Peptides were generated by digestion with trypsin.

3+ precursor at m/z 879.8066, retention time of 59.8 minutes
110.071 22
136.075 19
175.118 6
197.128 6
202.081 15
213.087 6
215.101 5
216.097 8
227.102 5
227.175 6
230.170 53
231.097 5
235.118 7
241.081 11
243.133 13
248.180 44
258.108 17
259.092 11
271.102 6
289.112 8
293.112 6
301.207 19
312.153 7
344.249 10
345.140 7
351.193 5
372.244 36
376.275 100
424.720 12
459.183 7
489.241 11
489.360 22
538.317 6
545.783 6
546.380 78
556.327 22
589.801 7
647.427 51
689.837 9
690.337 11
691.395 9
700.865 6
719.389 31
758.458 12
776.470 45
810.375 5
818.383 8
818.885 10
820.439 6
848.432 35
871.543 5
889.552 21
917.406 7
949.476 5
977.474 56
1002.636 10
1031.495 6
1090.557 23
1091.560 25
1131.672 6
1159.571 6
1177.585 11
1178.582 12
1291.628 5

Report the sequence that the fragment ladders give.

The precursor, m/z 879.8066 with charge state 3+, has neutral mass 2636.398 Da.

y ladder from the C-terminus, baseline water + proton = 19.018:
y1 376.275: +357.257 = K(+229.16)
y2 489.360: +113.085 = L/I
y3 546.380: +57.020 = G
y4 647.427: +101.047 = T
y5 776.470: +129.043 = E
y6 889.552: +113.082 = L/I
y7 1002.636: +113.084 = L/I
y8 1131.672: +129.036 = E
Subtracting the last y ion from MH+: 1505.73 = residues left unassigned

b-ion ladder, read starting at the N-terminus, from a single proton (1.007):
b1 301.207: +300.200 = A with the terminal +229.16
b2 372.244: +71.037 = A
b4 556.327: +184.083 = a gap that could be P + S
b5 719.389: +163.062 = Y
b6 848.432: +129.043 = E
b7 977.474: +129.042 = E
b8 1090.557: +113.083 = L/I
b9 1177.585: +87.028 = S
b10 1291.628: +114.043 = N

Across the two ladders, b 1291.628 to the complement of y 1131.672: 215.11 = residues left unassigned

Sequence with mass gaps: (+229.16)-AA[gap 184.083]YEELSN[gap 215.11]ELLETGLK(+229.16). Mass does not tell L from I, so L stands for either.

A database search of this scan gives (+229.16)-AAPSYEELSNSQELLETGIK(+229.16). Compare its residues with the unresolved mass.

PS accounts for the 184.083 gap (calc. 184.085).
SQ accounts for the 215.11 gap (calc. 215.091).
The peptide's calculated mass is 2636.395 Da.

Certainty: near certain, 99%
Peak annotations: [(136.08, "Imm-Y"), (202.08, "internal SN"), (213.09, "internal ET-H2O"), (216.10, "internal SQ"), (227.18, "internal LL"), (230.17, "cleaved tag"), (231.10, "internal ET"), (241.08, "internal EE-H2O"), (243.13, "internal EL"), (258.11, "internal QE"), (259.09, "internal EE"), (271.10, "internal SNS-H2O"), (289.11, "internal SNS"), (293.11, "internal YE"), (301.21, "b1"), (344.25, "a2"), (345.14, "internal SQE"), (372.24, "b2"), (376.28, "y1"), (459.18, "internal NSQE"), (489.36, "y2"), (538.32, "b4-H2O"), (546.38, "y3"), (556.33, "b4"), (647.43, "y4"), (691.40, "a5"), (719.39, "b5"), (758.46, "y5-H2O"), (776.47, "y5"), (820.44, "a6"), (848.43, "b6"), (871.54, "y6-H2O"), (889.55, "y6"), (949.48, "a7"), (977.47, "b7"), (1002.64, "y7"), (1090.56, "b8"), (1091.56, "b8 M+1"), (1131.67, "y8"), (1159.57, "b9-H2O"), (1177.59, "b9"), (1178.58, "b9 M+1"), (1291.63, "b10")]